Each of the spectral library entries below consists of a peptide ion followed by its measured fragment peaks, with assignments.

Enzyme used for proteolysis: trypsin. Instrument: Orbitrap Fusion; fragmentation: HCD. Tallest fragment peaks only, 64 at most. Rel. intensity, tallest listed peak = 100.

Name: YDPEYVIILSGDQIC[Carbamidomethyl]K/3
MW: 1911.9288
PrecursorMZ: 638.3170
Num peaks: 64
159.092 14
173.128 22
173.460 26
173.470 12
175.119 22
197.128 10
199.181 23
201.123 20
215.139 21
225.098 15
227.103 22
227.175 13
228.134 9
233.093 9
235.108 10
243.134 10
251.103 18 a2
270.145 16
279.098 19 b2
279.134 40
307.144 38 y2
338.183 12
354.141 25
390.166 32 int(PEY)
420.227 12 y3
451.267 16
467.225 19
489.235 34 int(PEYV)
498.340 10
538.260 17
538.299 73
548.286 10 y4
602.319 31 int(PEYVI)
613.366 15
621.300 12
651.383 72
663.314 9 y5
668.257 16 b5
704.385 13
715.403 21 int(PEYVII)
717.347 12
720.336 47 y6
722.420 55
731.407 12
735.344 14
753.353 39
767.325 52 b6
807.367 100 y7
817.466 13
838.496 13
844.490 10
866.437 10 y15-18(2+)
869.489 25
880.409 46 b7
918.514 18
920.451 57 y8
984.515 17
985.519 17
989.550 19
993.493 14 b8
1033.535 21 y9
1038.487 40
1041.536 40
1074.578 9
Match probability: 0.99

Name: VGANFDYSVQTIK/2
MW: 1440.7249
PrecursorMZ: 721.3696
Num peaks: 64
126.091 14
129.102 34 a2
130.086 17 y1-17
136.076 100 Imm-Y
143.118 11
147.113 26 y1
157.097 14 b2
157.134 11
158.092 12
159.092 10
169.097 11
173.128 12
173.466 20
175.119 37
183.113 10
185.092 11
185.165 28
186.087 28
187.144 11
199.180 14
201.123 27
212.103 12
213.087 16
213.160 12
214.119 11
215.139 20
216.098 15
226.119 12
228.134 12 b3
229.118 13
234.124 10
244.093 21
250.119 15
259.075 17
260.197 10 y2
265.118 11
278.114 15
297.156 11
301.115 10
315.130 20
325.151 10 b4-17
372.156 13
391.198 19
486.733 12
561.256 10
675.404 11 y6
716.405 14
729.370 23
759.376 19
760.378 20
829.490 18
834.410 28
838.467 15 y7
869.405 11
870.408 15
917.455 11
953.490 22 y8
969.478 11
971.457 31
972.459 38
1015.591 27
1046.494 10
1086.504 11
1100.559 13 y9
Match probability: 0.99